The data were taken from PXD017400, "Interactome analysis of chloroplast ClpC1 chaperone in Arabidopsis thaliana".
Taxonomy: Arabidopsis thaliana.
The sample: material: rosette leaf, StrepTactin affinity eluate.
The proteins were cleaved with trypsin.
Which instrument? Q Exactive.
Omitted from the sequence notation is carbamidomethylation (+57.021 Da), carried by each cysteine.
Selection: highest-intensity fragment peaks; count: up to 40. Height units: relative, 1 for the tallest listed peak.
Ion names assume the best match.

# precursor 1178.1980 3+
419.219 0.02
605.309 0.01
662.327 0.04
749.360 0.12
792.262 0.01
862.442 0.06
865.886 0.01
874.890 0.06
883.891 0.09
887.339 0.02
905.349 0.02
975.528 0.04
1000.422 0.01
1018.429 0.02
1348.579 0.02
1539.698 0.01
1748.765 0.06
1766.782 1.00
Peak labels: 1766.782 b15 | 883.891 b15^2+ | 1748.765 b15-H2O | 874.890 b15-H2O^2+
Suggested sequence: AMKEIVNCSEQEIYAMLVECNMNADEAITR
How sure: tentative